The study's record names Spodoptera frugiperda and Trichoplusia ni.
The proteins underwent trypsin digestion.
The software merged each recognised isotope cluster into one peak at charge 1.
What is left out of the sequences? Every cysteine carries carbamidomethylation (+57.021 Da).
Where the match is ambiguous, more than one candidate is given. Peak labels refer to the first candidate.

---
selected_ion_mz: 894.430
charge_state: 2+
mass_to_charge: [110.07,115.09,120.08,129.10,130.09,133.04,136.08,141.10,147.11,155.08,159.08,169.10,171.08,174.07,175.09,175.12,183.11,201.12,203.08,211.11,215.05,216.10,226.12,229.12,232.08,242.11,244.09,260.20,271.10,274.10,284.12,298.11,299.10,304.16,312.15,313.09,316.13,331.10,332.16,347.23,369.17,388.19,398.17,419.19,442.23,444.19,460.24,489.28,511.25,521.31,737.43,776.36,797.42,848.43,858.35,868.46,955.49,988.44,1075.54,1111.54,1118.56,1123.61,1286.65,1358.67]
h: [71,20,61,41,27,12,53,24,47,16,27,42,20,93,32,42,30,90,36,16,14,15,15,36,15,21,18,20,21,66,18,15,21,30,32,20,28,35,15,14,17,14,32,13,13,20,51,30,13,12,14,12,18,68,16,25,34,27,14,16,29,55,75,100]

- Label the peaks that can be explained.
  y1 +K (147.11) | y2 +L (260.20) | y3 +S (347.23) | y6 +YNL (737.43) | y7 +M (868.46) | y8 +S (955.49) | y9 +Y (1118.56) | y11 +PA (1286.65) | b2 +EV (229.12) | y1-18 (129.10) | y1-17 (130.09) | b2-18 (211.11) | b3-18 (312.15) | b4-18 (369.17) | a2 (201.12) | internal TGD (274.10) | internal DPA (284.12) | internal PAY (332.16) | imm(Y) (136.08)

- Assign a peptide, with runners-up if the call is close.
  EVTGDPAYSMYNLSLK
Confidence: 99%

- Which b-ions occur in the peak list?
  b2.

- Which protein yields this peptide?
  SFRICE_001073 (SFRICE_001073, A0A2H1WZ88, Spodoptera frugiperda), residues 399 to 414; it is shared, with other genes numbering 3.

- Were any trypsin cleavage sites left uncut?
  No missed cleavages.